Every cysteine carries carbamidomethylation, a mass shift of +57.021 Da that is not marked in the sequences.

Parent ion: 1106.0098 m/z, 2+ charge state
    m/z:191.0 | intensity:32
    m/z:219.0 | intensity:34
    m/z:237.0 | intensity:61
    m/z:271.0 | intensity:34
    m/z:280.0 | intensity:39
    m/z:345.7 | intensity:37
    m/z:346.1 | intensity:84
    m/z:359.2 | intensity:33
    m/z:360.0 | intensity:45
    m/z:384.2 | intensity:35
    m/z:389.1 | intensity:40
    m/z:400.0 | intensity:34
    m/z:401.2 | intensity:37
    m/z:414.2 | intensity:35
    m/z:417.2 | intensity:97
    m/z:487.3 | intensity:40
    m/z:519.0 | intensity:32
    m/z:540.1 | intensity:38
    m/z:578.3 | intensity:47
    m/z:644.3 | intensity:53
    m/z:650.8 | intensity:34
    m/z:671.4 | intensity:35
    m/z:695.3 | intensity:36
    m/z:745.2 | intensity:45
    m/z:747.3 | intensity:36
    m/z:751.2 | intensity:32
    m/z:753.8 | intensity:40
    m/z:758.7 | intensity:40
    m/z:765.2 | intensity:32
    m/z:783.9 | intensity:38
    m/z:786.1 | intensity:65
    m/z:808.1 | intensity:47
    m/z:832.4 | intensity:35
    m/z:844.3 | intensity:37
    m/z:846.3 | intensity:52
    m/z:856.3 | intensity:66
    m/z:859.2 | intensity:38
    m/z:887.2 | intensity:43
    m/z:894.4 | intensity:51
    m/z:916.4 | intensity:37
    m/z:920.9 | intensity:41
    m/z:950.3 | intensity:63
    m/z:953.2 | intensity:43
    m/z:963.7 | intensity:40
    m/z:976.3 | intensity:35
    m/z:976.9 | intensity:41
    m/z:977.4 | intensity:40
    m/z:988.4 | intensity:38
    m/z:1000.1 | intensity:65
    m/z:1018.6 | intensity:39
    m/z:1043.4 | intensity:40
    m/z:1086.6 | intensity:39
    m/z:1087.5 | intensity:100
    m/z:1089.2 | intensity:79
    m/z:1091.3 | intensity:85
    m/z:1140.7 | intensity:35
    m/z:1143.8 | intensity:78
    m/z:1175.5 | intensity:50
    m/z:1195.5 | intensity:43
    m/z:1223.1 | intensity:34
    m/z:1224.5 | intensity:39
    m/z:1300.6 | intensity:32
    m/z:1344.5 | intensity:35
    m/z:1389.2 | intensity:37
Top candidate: ESM[Oxidation]AAQISSDEPEEIAFNVK
ID confidence: tentative, 60%
Other possibilities: none of these, tentative, 40%
Peak assignments: 360.0 (y(3)), 578.3 (y(5)), 1175.5 (y(10)), 747.3 (b(7)), 346.1 (b(3)-H2O), 417.2 (b(4)-H2O)

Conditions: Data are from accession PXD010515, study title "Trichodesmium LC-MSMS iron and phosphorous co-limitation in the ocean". Source organism: Trichodesmium erythraeum IMS101. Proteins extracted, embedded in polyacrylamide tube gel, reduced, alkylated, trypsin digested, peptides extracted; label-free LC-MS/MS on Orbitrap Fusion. Experimental condition: strain: IMS101. The protease here was trypsin. The mass spectrometer used for acquisition was Orbitrap Fusion. Expect fragment mass errors of up to 0.5 m/z.